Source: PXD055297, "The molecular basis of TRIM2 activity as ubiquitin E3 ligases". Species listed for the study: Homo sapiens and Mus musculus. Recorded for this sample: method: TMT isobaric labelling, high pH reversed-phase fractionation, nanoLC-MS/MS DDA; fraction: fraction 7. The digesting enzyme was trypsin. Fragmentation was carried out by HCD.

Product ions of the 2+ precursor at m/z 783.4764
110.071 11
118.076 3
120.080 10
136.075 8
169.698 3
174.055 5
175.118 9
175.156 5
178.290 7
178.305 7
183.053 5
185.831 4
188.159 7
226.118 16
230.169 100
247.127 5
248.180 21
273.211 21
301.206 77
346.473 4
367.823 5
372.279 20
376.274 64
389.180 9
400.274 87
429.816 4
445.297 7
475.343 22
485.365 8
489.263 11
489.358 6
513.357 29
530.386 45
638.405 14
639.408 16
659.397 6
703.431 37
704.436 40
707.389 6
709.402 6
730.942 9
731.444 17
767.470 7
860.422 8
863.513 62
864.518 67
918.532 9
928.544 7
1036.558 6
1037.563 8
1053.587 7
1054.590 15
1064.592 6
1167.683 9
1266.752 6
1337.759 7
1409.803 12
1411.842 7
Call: [TMT6plex]-AVIW[Trp->Kynurenin]PQYVK[TMT6plex]
Chance of being right: 90%
Bond coverage: 7 of 8
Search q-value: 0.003
Neutral mass: 1564.938 Da
Residues whose order the peaks leave open: P5-Q6
Ion assignments: immonium Y = 136.075 | internal PQ = 226.118 | intact tag = 230.169 | a1 = 273.211 | b1 = 301.206 | a2 = 372.279 | y1 = 376.274 | internal PQY = 389.180 | b2 = 400.274 | y2 = 475.343 | a3 = 485.365 | b3 = 513.357 | y3 = 638.405 | b4 = 703.431 | y5 = 863.513 | y5 iso1 = 864.518 | b6 = 928.544 | y6-17 = 1036.558 | y6 = 1053.587